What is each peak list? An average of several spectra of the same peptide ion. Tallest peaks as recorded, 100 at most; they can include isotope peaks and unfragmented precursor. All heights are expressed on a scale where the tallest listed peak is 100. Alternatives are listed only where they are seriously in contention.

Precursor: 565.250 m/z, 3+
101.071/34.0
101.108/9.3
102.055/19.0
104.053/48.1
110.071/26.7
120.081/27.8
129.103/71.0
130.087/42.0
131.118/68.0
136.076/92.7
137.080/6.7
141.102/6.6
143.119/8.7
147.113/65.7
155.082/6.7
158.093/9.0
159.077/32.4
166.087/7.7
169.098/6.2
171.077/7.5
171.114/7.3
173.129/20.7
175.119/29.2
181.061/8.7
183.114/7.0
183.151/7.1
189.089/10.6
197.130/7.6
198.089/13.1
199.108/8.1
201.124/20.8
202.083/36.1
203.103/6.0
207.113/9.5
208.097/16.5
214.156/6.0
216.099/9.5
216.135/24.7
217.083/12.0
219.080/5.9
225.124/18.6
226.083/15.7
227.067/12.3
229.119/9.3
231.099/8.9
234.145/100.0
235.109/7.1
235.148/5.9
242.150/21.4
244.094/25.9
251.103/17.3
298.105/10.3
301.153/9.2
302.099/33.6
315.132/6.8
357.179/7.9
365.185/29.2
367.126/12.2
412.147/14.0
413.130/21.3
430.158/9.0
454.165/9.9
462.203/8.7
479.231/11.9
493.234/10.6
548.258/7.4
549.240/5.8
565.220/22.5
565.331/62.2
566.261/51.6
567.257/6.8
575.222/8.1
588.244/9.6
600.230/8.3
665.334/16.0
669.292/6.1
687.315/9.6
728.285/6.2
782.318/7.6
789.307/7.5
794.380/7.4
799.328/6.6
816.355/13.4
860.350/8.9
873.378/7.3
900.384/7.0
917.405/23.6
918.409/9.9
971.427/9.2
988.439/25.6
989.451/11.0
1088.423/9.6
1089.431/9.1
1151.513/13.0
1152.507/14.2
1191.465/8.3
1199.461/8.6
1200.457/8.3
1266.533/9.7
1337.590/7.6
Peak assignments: 101.071 is immonium Q, 101.108 is immonium K, 104.053 is immonium M, 129.103 is y1-H2O, 130.087 is y1-NH3, 136.076 is immonium Y, 137.080 is immonium Y iso1, 147.113 is y1, 202.083 is int SN, 207.113 is int YA-CO, 214.156 is a2, 216.099 is int QD-CO, 216.135 is y2-H2O, 219.080 is int MS, 225.124 is b2-NH3, 234.145 is y2, 235.109 is int YA, 235.148 is y2 iso1, 242.150 is b2, 244.094 is int QD, 251.103 is int E[Cation:Na]V, 301.153 is int VSN, 302.099 is int DAD, 315.132 is int QDA, 357.179 is b3, 365.185 is y3, 430.158 is int QDAD, 462.203 is y4-NH3, 479.231 is y4, 548.258 is y5-H2O, 549.240 is y5-NH3, 567.257 is y10-H2O++, 665.334 is y6, 669.292 is y12++, 782.318 is y14-NH3++, 799.328 is y7-NH3, 816.355 is y7, 900.384 is y8-NH3, 917.405 is y8, 918.409 is y8 iso1, 971.427 is y9-NH3, 988.439 is y9, 989.451 is y9 iso1, 1151.513 is y10, 1152.507 is y10 iso1, 1266.533 is y11
Top candidate: IQDADYATEVSNMSK and a sodium ion in place of a proton (+21.982 Da), position not fixed by the fragments
Match probability: 0.99
From protein: Flagellin (fliC, P04949)

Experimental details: Taxonomy: Escherichia coli. The fragments were produced by HCD.